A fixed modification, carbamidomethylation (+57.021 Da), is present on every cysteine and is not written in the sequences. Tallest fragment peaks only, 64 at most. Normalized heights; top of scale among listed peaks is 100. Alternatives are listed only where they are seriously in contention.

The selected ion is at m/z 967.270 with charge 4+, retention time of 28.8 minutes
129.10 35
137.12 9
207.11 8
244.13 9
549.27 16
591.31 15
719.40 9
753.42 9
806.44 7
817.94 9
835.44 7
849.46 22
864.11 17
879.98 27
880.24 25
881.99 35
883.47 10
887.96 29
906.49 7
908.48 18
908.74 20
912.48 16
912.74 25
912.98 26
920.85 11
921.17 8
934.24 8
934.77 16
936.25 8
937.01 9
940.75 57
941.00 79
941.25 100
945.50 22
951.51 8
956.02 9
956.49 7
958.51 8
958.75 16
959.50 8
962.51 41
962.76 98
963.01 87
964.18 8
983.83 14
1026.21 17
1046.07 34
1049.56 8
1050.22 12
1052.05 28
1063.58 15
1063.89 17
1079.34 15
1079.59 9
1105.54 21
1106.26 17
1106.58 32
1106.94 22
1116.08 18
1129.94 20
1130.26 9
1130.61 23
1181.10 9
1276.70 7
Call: SFDKAKLKKTETQEKNTLPTKETIEQEKRSEIS picked at isotope +1 (confidence 90%)
Modifications: none; Theoretical neutral mass: 3864.0480 Da; Bond coverage: 13 of 32; Protein match: Thymosin beta-10 (TMSB10, P63313); Residues: 12-44; Species: Homo sapiens; Order taken from the database: S1-K4, L7-E11, T12-Q13, N16-L18, P19-K21, T23-I24, E25-E27, R29-S33
Marked peaks: 207.11: a2; 549.27: b5; 591.31: y5; 719.40: y6; 753.42: b13^2; 806.44: b21^3; 817.94: b14^2; 849.46: b22^3; 881.99: b15^2; 887.96: y15^2; 920.85: b24^3; 958.51: y8-H2O; 959.50: y8-NH3; 962.51: precursor-H2O^4; 962.76: precursor-NH3^4; 963.01: precursor-NH3^4+i; 1046.07: b18^2; 1049.56: b27^3; 1052.05: y18^2; 1063.58: y27^3; 1105.54: y9; 1106.26: y28^3; 1116.08: y19^2; 1129.94: y29^3; 1276.70: b11

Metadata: The analysed material came from Homo sapiens. The sample: material: cell lysate; method: SILAC, Q Exactive; silac pair: MCF-10A vs MCF-7. Fragmented using HCD.